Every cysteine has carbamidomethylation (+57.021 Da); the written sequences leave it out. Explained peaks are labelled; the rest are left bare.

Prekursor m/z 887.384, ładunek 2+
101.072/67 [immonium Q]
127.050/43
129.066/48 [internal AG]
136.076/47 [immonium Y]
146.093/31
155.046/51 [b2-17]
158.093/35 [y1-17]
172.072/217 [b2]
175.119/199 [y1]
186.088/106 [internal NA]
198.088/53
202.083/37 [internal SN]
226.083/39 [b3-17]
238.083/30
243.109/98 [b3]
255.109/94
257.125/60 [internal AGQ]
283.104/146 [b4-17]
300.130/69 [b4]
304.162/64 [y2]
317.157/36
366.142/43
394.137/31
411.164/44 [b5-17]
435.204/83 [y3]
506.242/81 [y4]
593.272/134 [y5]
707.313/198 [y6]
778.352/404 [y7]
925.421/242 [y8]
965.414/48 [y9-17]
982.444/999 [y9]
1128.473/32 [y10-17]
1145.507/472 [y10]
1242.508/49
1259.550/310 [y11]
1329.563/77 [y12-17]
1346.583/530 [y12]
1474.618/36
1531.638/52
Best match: GNAGQSNYGFANSAMER
Estimated confidence: almost certain, 99%
PTMs: none
Formula: C72H108N24O27S
Monoisotopic mass: 1772.7536 Da
Bond coverage: 15 of 16
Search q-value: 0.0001
Protein match: Fatty acid synthase (FASN, P49327)
Taxon: Homo sapiens
Observed mass: 1772.753 Da

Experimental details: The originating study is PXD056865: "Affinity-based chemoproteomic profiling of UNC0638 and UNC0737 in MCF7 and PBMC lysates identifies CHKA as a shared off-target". The sample was sourced from Homo sapiens. Experimental condition: strain: MCF7; material: whole cell lysate; extract: affinity pull-down on immobilised UNC0965 (biotinylated UNC0638). The digesting enzyme was trypsin. Analysis was carried out on Q Exactive. Peaks come from MaxQuant's processed lists, in which most multiply charged fragments are given as 1+.